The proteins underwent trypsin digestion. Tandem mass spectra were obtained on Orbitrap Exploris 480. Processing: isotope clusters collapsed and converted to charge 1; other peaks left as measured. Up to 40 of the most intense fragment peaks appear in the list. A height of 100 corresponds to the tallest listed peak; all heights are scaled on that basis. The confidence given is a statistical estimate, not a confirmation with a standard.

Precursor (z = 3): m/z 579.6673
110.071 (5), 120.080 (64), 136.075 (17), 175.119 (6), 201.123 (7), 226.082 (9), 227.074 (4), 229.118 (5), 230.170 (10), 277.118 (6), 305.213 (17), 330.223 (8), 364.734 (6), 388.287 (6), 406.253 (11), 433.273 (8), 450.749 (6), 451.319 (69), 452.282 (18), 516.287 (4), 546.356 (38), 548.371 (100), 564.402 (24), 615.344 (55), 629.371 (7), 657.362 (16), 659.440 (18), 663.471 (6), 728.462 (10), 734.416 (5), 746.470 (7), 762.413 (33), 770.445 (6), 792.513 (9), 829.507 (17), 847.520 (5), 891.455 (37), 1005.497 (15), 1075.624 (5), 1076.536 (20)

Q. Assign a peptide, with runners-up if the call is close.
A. [TMTpro]-FYFENALPK[TMTpro] (confidence 99%)

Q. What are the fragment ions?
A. 548.371 is y2; 451.319 is y1; 120.080 is immonium F; 615.344 is b2; 891.455 is b4; 762.413 is b3; 1076.536 is b6; 452.282 is b1; 829.507 is y5-NH3; 305.213 is whole tag; 136.075 is immonium Y; 1005.497 is b5; 277.118 is int FE; 734.416 is a3

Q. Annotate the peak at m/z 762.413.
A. m/z 762.413 = b3; the first 3 residues (FYF), charge 1+.

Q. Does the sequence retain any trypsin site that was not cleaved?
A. The peptide contains none.

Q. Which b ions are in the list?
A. b1, b2, b3, b4, b5 and b6.

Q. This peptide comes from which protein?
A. Calcium/calmodulin-dependent protein kinase type II subunit delta (Camk2d, P15791), residues 431 to 439.